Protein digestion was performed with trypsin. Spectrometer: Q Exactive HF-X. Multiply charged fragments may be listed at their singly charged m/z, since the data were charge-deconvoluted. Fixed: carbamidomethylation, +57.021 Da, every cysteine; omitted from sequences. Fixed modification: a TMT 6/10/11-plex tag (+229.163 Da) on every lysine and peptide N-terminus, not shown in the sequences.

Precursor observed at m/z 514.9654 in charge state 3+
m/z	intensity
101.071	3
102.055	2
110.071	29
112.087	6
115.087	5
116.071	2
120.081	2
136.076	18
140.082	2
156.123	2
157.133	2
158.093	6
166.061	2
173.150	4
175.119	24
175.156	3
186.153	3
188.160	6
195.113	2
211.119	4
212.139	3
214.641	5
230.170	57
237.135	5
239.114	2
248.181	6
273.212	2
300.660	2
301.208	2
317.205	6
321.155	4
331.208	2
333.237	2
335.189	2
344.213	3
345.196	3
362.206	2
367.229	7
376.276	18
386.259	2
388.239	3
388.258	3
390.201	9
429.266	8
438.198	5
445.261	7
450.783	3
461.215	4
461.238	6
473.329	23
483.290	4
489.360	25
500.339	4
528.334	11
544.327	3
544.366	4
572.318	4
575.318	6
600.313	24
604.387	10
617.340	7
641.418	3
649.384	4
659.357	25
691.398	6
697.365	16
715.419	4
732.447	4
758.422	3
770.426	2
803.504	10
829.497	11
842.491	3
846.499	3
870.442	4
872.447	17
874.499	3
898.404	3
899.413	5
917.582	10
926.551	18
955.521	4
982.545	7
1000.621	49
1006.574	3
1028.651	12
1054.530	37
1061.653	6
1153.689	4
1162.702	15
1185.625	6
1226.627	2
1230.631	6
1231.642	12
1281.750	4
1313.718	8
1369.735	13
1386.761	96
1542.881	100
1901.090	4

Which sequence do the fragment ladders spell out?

Precursor record: m/z 514.9654 | charge 3+ | neutral mass 1541.874 Da.

y series, read from the C-terminus, beginning at water plus a proton (19.018):
y1 376.276: +357.258 = K(+229.16)
y2 489.360: +113.084 = L/I
y3 604.387: +115.027 = D
y4 732.447: +128.060 = Q
y5 829.497: +97.050 = P
y6 926.551: +97.054 = P
y8 1153.689: +227.138 = possibly A + R, or L/I + N, or Q + V (order not shown)
How far from the last y ion to MH+? 389.19 = C(+57.02) with the terminal +229.16

b ions in order from the N-terminus, measured from a proton (1.007):
b1 390.201: +389.194 = C(+57.02) with the terminal +229.16
b2 461.238: +71.037 = A
b3 617.340: +156.102 = R
b(n) 1054.530: +437.190 = a gap (residues unknown)
Difference between MH+ less water and the last b ion: 470.34 = possibly K(+229.16) + L/I (order not shown)

Peptide match CARPPQDLK; calc. mass 1541.875 Da. The ladders do not distinguish L from I.

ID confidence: 99%
Interpreted peaks:
Imm-Q: 101.071
Imm-R-17: 112.087
whole tag: 230.170
b3-17^2: 300.660
a1: 362.206
y1: 376.276
b1: 390.201
PPQD internal: 438.198
b2: 461.238
y2: 489.360
b3-17: 600.313
y3: 604.387
b3: 617.340
b4-17: 697.365
y4-17: 715.419
y4: 732.447
y5: 829.497
y6: 926.551
b7: 1054.530
y8: 1153.689
precursor: 1542.881